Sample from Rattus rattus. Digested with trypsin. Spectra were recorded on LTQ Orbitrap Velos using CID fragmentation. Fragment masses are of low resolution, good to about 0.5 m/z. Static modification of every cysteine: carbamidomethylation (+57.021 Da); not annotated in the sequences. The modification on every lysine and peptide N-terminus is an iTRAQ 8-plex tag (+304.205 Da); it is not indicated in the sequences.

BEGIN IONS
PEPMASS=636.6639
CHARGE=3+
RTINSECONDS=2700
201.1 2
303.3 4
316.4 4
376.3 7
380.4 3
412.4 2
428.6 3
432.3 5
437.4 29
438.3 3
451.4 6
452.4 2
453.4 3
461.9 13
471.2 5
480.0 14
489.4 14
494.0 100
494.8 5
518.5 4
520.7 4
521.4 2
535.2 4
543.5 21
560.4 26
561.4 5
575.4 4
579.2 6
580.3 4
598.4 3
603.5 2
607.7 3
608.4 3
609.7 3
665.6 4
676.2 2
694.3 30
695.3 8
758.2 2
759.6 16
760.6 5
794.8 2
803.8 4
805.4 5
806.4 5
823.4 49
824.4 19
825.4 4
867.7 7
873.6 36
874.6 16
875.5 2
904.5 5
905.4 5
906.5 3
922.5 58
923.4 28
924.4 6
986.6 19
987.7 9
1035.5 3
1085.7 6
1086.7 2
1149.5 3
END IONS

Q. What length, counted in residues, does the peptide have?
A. Peptide length = 14 residues.

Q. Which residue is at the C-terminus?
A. It is arginine (R).

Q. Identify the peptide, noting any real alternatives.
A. ALAAQNIVEDM[Oxidation]EQR [secure]

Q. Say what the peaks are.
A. {"y2+ +QR": 303.3, "y3+ +E": 432.3, "y4+ +M[Oxidation]": 579.2, "y5+ +D": 694.3, "y6+ +E": 823.4, "y7+ +V": 922.5, "y7++": 461.9, "y8+ +I": 1035.5, "y8++": 518.5, "y9+ +N": 1149.5, "y9++": 575.4, "b1+ +A": 376.3, "b2+ +L": 489.4, "b3+ +A": 560.4, "b5+ +AQ": 759.6, "b6+ +N": 873.6, "b6++": 437.4, "b7+ +I": 986.6, "b7++": 494.0, "b8+ +V": 1085.7, "b8++": 543.5, "y6-H2O+": 805.4, "y7-H2O+": 904.5, "y5+ iso1": 695.3, "b5+ iso1": 760.6, "y6+ iso1": 824.4, "b6+ iso1": 874.6, "y7+ iso1": 923.4, "b7+ iso1": 987.7, "b8+ iso1": 1086.7}

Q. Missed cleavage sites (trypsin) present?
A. None were missed.

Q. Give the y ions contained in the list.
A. y2, y3, y4, y5, y6, y7, y8 and y9.